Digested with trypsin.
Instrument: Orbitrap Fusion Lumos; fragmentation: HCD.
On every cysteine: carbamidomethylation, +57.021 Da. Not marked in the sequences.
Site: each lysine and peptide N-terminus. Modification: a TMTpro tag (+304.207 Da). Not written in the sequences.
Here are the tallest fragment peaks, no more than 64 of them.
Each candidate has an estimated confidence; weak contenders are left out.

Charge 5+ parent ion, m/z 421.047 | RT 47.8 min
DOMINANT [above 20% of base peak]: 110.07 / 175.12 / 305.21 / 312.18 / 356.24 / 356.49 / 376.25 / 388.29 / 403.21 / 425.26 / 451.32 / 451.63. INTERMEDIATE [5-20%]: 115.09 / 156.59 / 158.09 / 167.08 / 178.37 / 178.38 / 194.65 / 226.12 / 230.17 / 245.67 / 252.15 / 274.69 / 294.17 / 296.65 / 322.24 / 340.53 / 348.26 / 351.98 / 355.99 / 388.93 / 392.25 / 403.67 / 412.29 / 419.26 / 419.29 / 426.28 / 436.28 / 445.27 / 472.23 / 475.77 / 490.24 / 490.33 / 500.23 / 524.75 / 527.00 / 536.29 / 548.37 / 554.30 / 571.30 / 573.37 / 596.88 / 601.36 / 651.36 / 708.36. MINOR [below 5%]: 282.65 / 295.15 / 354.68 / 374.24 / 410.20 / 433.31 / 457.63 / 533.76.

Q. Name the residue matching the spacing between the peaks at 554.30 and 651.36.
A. Between the peaks lies a gap of 97.06, matching proline (P), for which the residue mass is 97.05.

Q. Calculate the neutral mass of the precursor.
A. 2100.199 Da, the result of (m/z minus 1.00728) times 5.

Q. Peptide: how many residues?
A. It contains 9 residues.

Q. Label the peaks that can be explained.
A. 175.12 -> y1, 312.18 -> y2, 156.59 -> y2^2, 425.26 -> y3, 554.30 -> y4, 651.36 -> y5, 419.26 -> b1, 426.28 -> b2^2, 158.09 -> y1-NH3, 294.17 -> y2-H2O, 295.15 -> y2-NH3, 536.29 -> y4-H2O, 110.07 -> immonium H, 305.21 -> whole tag

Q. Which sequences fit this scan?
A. NKKS(ph)PEIHR
Certainty: 99%
Close rivals: none found

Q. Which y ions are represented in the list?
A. y1, y2, y3, y4 and y5.

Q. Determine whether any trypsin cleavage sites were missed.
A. Missed cleavages: 2; C-terminal to K2 and K3.

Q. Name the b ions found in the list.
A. b1 and b2.

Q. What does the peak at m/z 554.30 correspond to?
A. The peak at m/z 554.30 belongs to y4, i.e. the last 4 residues (EIHR), charge 1+.